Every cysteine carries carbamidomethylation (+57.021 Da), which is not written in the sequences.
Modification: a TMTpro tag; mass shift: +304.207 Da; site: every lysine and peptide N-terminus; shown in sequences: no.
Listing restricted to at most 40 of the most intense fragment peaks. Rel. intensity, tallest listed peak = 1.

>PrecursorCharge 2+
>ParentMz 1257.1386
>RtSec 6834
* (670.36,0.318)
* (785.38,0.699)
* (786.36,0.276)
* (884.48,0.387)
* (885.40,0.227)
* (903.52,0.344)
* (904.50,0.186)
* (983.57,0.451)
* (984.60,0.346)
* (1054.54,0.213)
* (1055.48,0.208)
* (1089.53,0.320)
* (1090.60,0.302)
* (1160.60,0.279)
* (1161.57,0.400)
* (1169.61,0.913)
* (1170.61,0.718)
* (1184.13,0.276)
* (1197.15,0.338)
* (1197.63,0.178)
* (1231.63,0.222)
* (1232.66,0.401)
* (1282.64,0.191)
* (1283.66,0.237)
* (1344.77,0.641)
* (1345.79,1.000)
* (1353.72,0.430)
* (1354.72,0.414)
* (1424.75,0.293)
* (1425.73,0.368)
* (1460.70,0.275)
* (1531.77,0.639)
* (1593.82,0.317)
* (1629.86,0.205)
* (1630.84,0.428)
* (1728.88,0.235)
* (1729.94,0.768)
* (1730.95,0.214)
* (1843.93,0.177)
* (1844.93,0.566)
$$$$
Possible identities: {"SYDDVVADLAASVSGLLGDDAR": "very likely, 90%"}
Calculated mass: 2512.2618 Da | Explained intensity: 55% | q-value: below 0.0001
Identified fragments:
y9	903.52
y11	1089.53
y12	1160.60
y13	1231.63
y14	1344.77
y17	1629.86
y18	1728.88
y19	1843.93
b3	670.36
b4	785.38
b5	884.48
b6	983.57
b7	1054.54
b8	1169.61
b9	1282.64
b10	1353.72
b11	1424.75
b4+i	786.36
b5+i	885.40
y9+i	904.50
b6+i	984.60
b8+i	1170.61
b10+i	1354.72

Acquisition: This one is from Streptomyces formicae. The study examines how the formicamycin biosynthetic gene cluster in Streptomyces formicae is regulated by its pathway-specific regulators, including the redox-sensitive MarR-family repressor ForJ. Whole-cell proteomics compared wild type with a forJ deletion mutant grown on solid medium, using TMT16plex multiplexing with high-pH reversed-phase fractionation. Conditions of this sample: material: whole-cell biomass; medium: SFM agar; time: 5 days growth. Proteolytic enzyme: trypsin. Instrument and fragmentation method: Orbitrap Eclipse, CID. Expect fragment mass errors of up to 0.5 m/z.